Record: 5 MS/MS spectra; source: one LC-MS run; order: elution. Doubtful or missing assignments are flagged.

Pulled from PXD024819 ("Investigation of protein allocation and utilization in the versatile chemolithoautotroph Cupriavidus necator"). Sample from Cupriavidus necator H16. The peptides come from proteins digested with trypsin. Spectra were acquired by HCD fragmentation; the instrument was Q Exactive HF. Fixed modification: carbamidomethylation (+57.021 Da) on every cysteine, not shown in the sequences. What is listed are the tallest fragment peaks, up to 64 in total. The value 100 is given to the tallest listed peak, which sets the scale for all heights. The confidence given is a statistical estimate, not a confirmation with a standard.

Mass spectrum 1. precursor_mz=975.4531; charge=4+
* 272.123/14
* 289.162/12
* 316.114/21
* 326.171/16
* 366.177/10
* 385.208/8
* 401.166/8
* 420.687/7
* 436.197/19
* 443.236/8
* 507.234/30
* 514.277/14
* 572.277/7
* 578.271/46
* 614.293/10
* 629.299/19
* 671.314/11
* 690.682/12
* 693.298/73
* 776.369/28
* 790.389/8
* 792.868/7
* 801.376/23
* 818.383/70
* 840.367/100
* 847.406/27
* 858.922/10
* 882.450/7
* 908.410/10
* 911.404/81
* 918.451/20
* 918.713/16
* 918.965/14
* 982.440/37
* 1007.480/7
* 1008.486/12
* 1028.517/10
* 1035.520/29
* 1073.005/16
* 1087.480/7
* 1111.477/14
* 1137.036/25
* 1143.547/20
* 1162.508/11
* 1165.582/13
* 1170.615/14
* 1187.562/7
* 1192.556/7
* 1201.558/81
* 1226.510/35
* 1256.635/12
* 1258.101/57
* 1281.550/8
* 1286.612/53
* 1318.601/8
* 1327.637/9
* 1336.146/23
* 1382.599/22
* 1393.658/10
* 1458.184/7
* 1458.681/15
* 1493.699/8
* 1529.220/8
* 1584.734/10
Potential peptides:
1. LHDTFGFPLDLTQDVCREQEIGVDEAAFDAAM[+15.9949]NR selected as M+2 (confidence 0.99)
Chemical formula: C167H254N46O58S2
Calculated monoisotopic mass: 3895.7782 Da
Bond coverage: 23 of 33
Explained peaks:
* 272.123/14 <int GVD>
* 289.162/12 <y2>
* 316.114/21 <int DEA>
* 326.171/16 <int PLD>
* 366.177/10 <b3>
* 385.208/8 <int IGVD>
* 401.166/8 <int GVDE>
* 420.687/7 <y7^2>
* 436.197/19 <y3>
* 443.236/8 <y4-CH4SO>
* 507.234/30 <y4>
* 514.277/14 <?>
* 572.277/7 <b10^2>
* 578.271/46 <y5>
* 614.293/10 <b5>
* 629.299/19 <y6-CH4SO>
* 671.314/11 <b6>
* 690.682/12 <?>
* 693.298/73 <y6>
* 776.369/28 <y7-CH4SO>
* 790.389/8 <a7>
* 792.868/7 <?>
* 801.376/23 <b20^3>
* 818.383/70 <b7>
* 840.367/100 <y7>
* 847.406/27 <y8-CH4SO>
* 858.922/10 <?>
* 882.450/7 <?>
* 908.410/10 <?>
* 911.404/81 <y8>
* 918.451/20 <?>
* 918.713/16 <?>
* 918.965/14 <?>
* 982.440/37 <y9>
* 1007.480/7 <?>
* 1008.486/12 <b17^2>
* 1028.517/10 <b9>
* 1035.520/29 <?>
* 1073.005/16 <b18^2>
* 1087.480/7 <?>
* 1111.477/14 <y10>
* 1137.036/25 <b19^2>
* 1143.547/20 <b10>
* 1162.508/11 <y11-CH4SO>
* 1165.582/13 <?>
* 1170.615/14 <?>
* 1187.562/7 <?>
* 1192.556/7 <b20-H2O^2>
* 1201.558/81 <b20^2>
* 1226.510/35 <y11>
* 1256.635/12 <b11>
* 1258.101/57 <b21^2>
* 1281.550/8 <?>
* 1286.612/53 <b22^2>
* 1318.601/8 <y13-CH4SO>
* 1327.637/9 <b23-NH3^2>
* 1336.146/23 <b23^2>
* 1382.599/22 <y13>
* 1393.658/10 <b24^2>
* 1458.184/7 <b25^2>
* 1458.681/15 <b25^2 M+1>
* 1493.699/8 <b26^2>
* 1529.220/8 <b27^2>
* 1584.734/10 <?>

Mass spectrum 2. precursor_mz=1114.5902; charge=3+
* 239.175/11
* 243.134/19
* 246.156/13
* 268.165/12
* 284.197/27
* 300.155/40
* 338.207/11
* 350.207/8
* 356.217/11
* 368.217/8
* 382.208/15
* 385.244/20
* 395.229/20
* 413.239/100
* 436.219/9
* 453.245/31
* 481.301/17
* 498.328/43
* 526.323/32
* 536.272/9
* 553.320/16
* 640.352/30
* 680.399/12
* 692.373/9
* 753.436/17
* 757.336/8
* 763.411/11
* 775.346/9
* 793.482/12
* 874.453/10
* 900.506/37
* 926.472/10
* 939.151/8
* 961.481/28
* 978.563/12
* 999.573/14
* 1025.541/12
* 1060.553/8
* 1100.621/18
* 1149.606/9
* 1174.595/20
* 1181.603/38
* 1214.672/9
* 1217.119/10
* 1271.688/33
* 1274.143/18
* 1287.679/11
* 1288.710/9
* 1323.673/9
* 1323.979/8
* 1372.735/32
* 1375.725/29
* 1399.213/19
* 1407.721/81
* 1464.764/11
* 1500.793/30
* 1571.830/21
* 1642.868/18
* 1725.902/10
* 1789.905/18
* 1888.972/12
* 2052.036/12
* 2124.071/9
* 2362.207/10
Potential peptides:
1. LGIELPAVNAPAAAYVM[+15.9949]AAQTGNTVFLSGHIAR selected as M+2 (confidence 0.99)
Chemical formula: C149H239N41O44S
Calculated monoisotopic mass: 3338.7445 Da
Bond coverage: 23 of 32
Explained peaks:
* 239.175/11 <?>
* 243.134/19 <int IE>
* 246.156/13 <y2>
* 268.165/12 <int PAV>
* 284.197/27 <b3>
* 300.155/40 <int GIE>
* 338.207/11 <int IEL-H2O>
* 350.207/8 <?>
* 356.217/11 <int IEL>
* 368.217/8 <y7-H2O^2>
* 382.208/15 <int PAVN>
* 385.244/20 <a4>
* 395.229/20 <b4-H2O>
* 413.239/100 <b4>
* 436.219/9 <?>
* 453.245/31 <int PAVNA>
* 481.301/17 <?>
* 498.328/43 <a5>
* 526.323/32 <b5>
* 536.272/9 <?>
* 553.320/16 <y5>
* 640.352/30 <y6>
* 680.399/12 <?>
* 692.373/9 <?>
* 753.436/17 <y7>
* 757.336/8 <?>
* 763.411/11 <?>
* 775.346/9 <?>
* 793.482/12 <b8>
* 874.453/10 <?>
* 900.506/37 <y8>
* 926.472/10 <?>
* 939.151/8 <?>
* 961.481/28 <?>
* 978.563/12 <b10>
* 999.573/14 <y9>
* 1025.541/12 <?>
* 1060.553/8 <?>
* 1100.621/18 <y10>
* 1149.606/9 <y23-CH4SO^2>
* 1174.595/20 <?>
* 1181.603/38 <y23^2>
* 1214.672/9 <y11>
* 1217.119/10 <y24^2>
* 1271.688/33 <y12>
* 1274.143/18 <y25^2>
* 1287.679/11 <?>
* 1288.710/9 <?>
* 1323.673/9 <y26^2>
* 1323.979/8 <?>
* 1372.735/32 <y13>
* 1375.725/29 <y28-CH4SO^2>
* 1399.213/19 <y28-NH3^2>
* 1407.721/81 <y28^2>
* 1464.764/11 <?>
* 1500.793/30 <y14>
* 1571.830/21 <y15>
* 1642.868/18 <y16>
* 1725.902/10 <y17-CH4SO>
* 1789.905/18 <y17>
* 1888.972/12 <y18>
* 2052.036/12 <y19>
* 2124.071/9 <?>
* 2362.207/10 <y23>

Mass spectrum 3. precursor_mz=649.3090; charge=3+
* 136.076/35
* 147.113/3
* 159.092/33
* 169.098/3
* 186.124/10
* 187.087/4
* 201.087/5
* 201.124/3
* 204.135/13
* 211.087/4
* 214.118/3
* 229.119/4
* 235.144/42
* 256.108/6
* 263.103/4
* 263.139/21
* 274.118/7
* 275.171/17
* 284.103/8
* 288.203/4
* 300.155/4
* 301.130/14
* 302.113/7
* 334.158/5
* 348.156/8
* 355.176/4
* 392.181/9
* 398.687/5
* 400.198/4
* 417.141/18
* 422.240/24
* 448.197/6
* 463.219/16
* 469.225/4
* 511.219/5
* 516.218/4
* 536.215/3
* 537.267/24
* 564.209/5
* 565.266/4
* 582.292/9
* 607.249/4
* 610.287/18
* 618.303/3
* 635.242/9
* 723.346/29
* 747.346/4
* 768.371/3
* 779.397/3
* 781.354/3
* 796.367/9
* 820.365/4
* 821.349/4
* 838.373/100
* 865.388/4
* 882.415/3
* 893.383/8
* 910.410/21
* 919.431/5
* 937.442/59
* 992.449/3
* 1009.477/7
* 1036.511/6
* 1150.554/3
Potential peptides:
1. YVEAFWNVVN[+0.9840]WDFAGK (confidence 0.99)
Chemical formula: C95H124N20O25
Calculated monoisotopic mass: 1944.9046 Da
Precursor mass error: +0.3 ppm
Bond coverage: 14 of 15
Explained peaks:
* 136.076/35 <imm Y>
* 147.113/3 <y1>
* 159.092/33 <imm W>
* 169.098/3 <?>
* 186.124/10 <y2-H2O>
* 187.087/4 <?>
* 201.087/5 <int EA>
* 201.124/3 <int VE-CO>
* 204.135/13 <y2>
* 211.087/4 <?>
* 214.118/3 <int NV>
* 229.119/4 <int VE>
* 235.144/42 <a2>
* 256.108/6 <?>
* 263.103/4 <int DF>
* 263.139/21 <b2>
* 274.118/7 <int N[+0.9840]W-CO>
* 275.171/17 <y3>
* 284.103/8 <?>
* 288.203/4 <?>
* 300.155/4 <int VEA>
* 301.130/14 <int WN>
* 302.113/7 <int N[+0.9840]W>
* 334.158/5 <int FW>
* 348.156/8 <int EAF>
* 355.176/4 <?>
* 392.181/9 <b3>
* 398.687/5 <?>
* 400.198/4 <int WNV>
* 417.141/18 <int N[+0.9840]WD>
* 422.240/24 <y4>
* 448.197/6 <int FWN>
* 463.219/16 <b4>
* 469.225/4 <y8^2>
* 511.219/5 <?>
* 516.218/4 <?>
* 536.215/3 <?>
* 537.267/24 <y5>
* 564.209/5 <int N[+0.9840]WDF>
* 565.266/4 <?>
* 582.292/9 <a5>
* 607.249/4 <?>
* 610.287/18 <b5>
* 618.303/3 <?>
* 635.242/9 <?>
* 723.346/29 <y6>
* 747.346/4 <?>
* 768.371/3 <a6>
* 779.397/3 <?>
* 781.354/3 <?>
* 796.367/9 <b6>
* 820.365/4 <y7-H2O>
* 821.349/4 <y7-NH3>
* 838.373/100 <y7>
* 865.388/4 <?>
* 882.415/3 <a7>
* 893.383/8 <b7-NH3>
* 910.410/21 <b7>
* 919.431/5 <y8-H2O>
* 937.442/59 <y8>
* 992.449/3 <b8-NH3>
* 1009.477/7 <b8>
* 1036.511/6 <y9>
* 1150.554/3 <y10>

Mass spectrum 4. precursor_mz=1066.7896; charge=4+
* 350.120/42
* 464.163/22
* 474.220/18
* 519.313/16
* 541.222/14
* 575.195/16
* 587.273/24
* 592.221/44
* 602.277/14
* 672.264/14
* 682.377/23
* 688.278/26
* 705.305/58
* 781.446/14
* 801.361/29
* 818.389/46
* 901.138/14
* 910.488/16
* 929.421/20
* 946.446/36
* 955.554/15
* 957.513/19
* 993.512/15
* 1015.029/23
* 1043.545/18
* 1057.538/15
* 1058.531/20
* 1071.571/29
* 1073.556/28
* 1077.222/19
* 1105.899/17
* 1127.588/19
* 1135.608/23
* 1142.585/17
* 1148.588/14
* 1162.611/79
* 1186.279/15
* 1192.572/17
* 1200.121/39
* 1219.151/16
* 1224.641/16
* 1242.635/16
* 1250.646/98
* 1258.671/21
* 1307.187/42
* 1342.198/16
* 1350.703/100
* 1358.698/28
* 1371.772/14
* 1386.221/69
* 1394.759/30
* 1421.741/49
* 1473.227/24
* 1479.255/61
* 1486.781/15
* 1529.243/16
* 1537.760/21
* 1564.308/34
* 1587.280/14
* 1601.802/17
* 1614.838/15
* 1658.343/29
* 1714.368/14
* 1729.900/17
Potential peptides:
1. M[+15.9949]MANQLLQSTGLDAASLTEQLDAIKDDIGKYEVYGTTLK selected as M+3 (confidence 0.65)
2. MM[+15.9949]ANQLLQSTGLDAASLTEQLDAIKDDIGKYEVYGTTLK selected as M+3 (confidence 0.30)
The site of the modification is ambiguous.
Explained peaks, taking the likeliest candidate:
* 350.120/42 <b3>
* 464.163/22 <b4>
* 474.220/18 <?>
* 519.313/16 <y5>
* 541.222/14 <?>
* 575.195/16 <b5-NH3>
* 587.273/24 <?>
* 592.221/44 <b5>
* 602.277/14 <?>
* 672.264/14 <?>
* 682.377/23 <y6>
* 688.278/26 <b6-NH3>
* 705.305/58 <b6>
* 781.446/14 <y7>
* 801.361/29 <b7-NH3>
* 818.389/46 <b7>
* 901.138/14 <?>
* 910.488/16 <y8>
* 929.421/20 <b8-NH3>
* 946.446/36 <b8>
* 955.554/15 <?>
* 957.513/19 <y17^2>
* 993.512/15 <?>
* 1015.029/23 <y18^2>
* 1043.545/18 <?>
* 1057.538/15 <?>
* 1058.531/20 <?>
* 1071.571/29 <y19^2>
* 1073.556/28 <y9>
* 1077.222/19 <?>
* 1105.899/17 <y31^3>
* 1127.588/19 <?>
* 1135.608/23 <y20^2>
* 1142.585/17 <?>
* 1148.588/14 <y32^3>
* 1162.611/79 <?>
* 1186.279/15 <y33^3>
* 1192.572/17 <?>
* 1200.121/39 <y21^2>
* 1219.151/16 <?>
* 1224.641/16 <?>
* 1242.635/16 <?>
* 1250.646/98 <y22^2>
* 1258.671/21 <y11>
* 1307.187/42 <y23^2>
* 1342.198/16 <y24-NH3^2>
* 1350.703/100 <y24^2>
* 1358.698/28 <?>
* 1371.772/14 <?>
* 1386.221/69 <y25^2>
* 1394.759/30 <?>
* 1421.741/49 <y26^2>
* 1473.227/24 <?>
* 1479.255/61 <y27^2>
* 1486.781/15 <y13>
* 1529.243/16 <?>
* 1537.760/21 <?>
* 1564.308/34 <y29^2>
* 1587.280/14 <?>
* 1601.802/17 <y14>
* 1614.838/15 <y30^2>
* 1658.343/29 <y31^2>
* 1714.368/14 <?>
* 1729.900/17 <y15>

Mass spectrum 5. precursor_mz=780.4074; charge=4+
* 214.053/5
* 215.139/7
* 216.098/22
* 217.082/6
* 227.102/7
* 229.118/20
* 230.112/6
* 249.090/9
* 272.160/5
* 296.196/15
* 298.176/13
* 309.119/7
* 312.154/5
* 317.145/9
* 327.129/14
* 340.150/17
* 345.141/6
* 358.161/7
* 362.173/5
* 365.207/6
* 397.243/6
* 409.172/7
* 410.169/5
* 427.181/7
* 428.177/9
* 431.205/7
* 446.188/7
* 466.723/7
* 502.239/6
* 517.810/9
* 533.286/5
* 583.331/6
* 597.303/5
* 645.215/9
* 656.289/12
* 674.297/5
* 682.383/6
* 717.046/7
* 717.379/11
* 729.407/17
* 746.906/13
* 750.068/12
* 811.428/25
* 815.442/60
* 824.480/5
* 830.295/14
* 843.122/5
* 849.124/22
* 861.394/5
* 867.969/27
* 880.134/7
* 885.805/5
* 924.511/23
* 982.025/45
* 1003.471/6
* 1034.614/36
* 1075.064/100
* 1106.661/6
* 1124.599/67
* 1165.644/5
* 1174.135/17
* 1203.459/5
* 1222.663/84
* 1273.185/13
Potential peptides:
1. EVESQTPVVWDILEEVIREHPVMLNR selected as M+1 (confidence 0.99)
Chemical formula: C138H221N37O43S
Calculated monoisotopic mass: 3116.5965 Da
Bond coverage: 15 of 25
Explained peaks:
* 214.053/5 <?>
* 215.139/7 <?>
* 216.098/22 <int SQ>
* 217.082/6 <int ES>
* 227.102/7 <?>
* 229.118/20 <b2>
* 230.112/6 <int QT>
* 249.090/9 <?>
* 272.160/5 <?>
* 296.196/15 <int PVV>
* 298.176/13 <int TPV>
* 309.119/7 <?>
* 312.154/5 <?>
* 317.145/9 <int SQT>
* 327.129/14 <int ESQ-H2O>
* 340.150/17 <b3-H2O>
* 345.141/6 <int ESQ>
* 358.161/7 <b3>
* 362.173/5 <?>
* 365.207/6 <y6^2>
* 397.243/6 <int TPVV>
* 409.172/7 <?>
* 410.169/5 <?>
* 427.181/7 <b4-H2O>
* 428.177/9 <?>
* 431.205/7 <?>
* 446.188/7 <int ESQT>
* 466.723/7 <?>
* 502.239/6 <?>
* 517.810/9 <?>
* 533.286/5 <y4>
* 583.331/6 <?>
* 597.303/5 <int PVVWD>
* 645.215/9 <?>
* 656.289/12 <b6-H2O>
* 674.297/5 <b6>
* 682.383/6 <y11^2>
* 717.046/7 <y17^3>
* 717.379/11 <y17^3 M+1>
* 729.407/17 <y6>
* 746.906/13 <y12^2>
* 750.068/12 <y18^3>
* 811.428/25 <y13^2>
* 815.442/60 <y20^3>
* 824.480/5 <?>
* 830.295/14 <?>
* 843.122/5 <?>
* 849.124/22 <y21^3>
* 861.394/5 <?>
* 867.969/27 <y14^2>
* 880.134/7 <?>
* 885.805/5 <?>
* 924.511/23 <y15^2>
* 982.025/45 <y16^2>
* 1003.471/6 <?>
* 1034.614/36 <?>
* 1075.064/100 <y17^2>
* 1106.661/6 <?>
* 1124.599/67 <y18^2>
* 1165.644/5 <?>
* 1174.135/17 <y19^2>
* 1203.459/5 <?>
* 1222.663/84 <y20^2>
* 1273.185/13 <y21^2>